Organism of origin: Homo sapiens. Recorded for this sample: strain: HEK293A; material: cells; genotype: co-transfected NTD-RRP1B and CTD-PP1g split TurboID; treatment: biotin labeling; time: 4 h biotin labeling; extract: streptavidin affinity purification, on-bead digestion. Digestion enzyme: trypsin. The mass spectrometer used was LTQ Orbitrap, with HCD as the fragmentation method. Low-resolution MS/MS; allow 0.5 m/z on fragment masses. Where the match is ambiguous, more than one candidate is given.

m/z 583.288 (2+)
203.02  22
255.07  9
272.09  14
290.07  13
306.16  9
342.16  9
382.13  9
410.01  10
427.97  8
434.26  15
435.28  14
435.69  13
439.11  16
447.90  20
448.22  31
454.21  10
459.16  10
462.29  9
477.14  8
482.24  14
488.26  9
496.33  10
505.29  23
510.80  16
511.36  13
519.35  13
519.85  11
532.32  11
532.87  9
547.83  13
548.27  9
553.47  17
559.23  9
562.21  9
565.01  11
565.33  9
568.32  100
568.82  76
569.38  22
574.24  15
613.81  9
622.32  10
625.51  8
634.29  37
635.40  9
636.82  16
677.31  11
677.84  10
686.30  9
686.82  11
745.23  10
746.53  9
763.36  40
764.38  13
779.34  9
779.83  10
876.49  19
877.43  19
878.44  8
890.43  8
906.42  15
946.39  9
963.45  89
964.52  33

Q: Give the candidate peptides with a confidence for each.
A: AMSLEEAKMR, 99%

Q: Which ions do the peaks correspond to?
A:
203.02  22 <b2>
255.07  9 <?>
272.09  14 <b3-H2O>
290.07  13 <b3>
306.16  9 <y2>
342.16  9 <?>
382.13  9 <?>
410.01  10 <?>
427.97  8 <?>
434.26  15 <y3>
435.28  14 <?>
435.69  13 <?>
439.11  16 <?>
447.90  20 <?>
448.22  31 <?>
454.21  10 <?>
459.16  10 <?>
462.29  9 <?>
477.14  8 <?>
482.24  14 <y8²⁺>
488.26  9 <y4-NH3>
496.33  10 <?>
505.29  23 <y4>
510.80  16 <?>
511.36  13 <?>
519.35  13 <?>
519.85  11 <?>
532.32  11 <b5>
532.87  9 <?>
547.83  13 <y9²⁺>
548.27  9 <?>
553.47  17 <?>
559.23  9 <?>
562.21  9 <?>
565.01  11 <?>
565.33  9 <?>
568.32  100 <?>
568.82  76 <?>
569.38  22 <?>
574.24  15 <precursor-H2O²⁺>
613.81  9 <?>
622.32  10 <?>
625.51  8 <?>
634.29  37 <y5>
635.40  9 <y5 iso1>
636.82  16 <?>
677.31  11 <?>
677.84  10 <?>
686.30  9 <?>
686.82  11 <?>
745.23  10 <?>
746.53  9 <?>
763.36  40 <y6>
764.38  13 <y6 iso1>
779.34  9 <?>
779.83  10 <?>
876.49  19 <y7>
877.43  19 <?>
878.44  8 <?>
890.43  8 <?>
906.42  15 <?>
946.39  9 <?>
963.45  89 <y8>
964.52  33 <y8 iso1>

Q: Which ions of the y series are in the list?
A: y2, y3, y4, y5, y6, y7, y8 and y9.

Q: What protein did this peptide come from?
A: U3 small nucleolar RNA-associated protein 14 homolog A (UTP14A, Q9BVJ6), residues 214 to 223.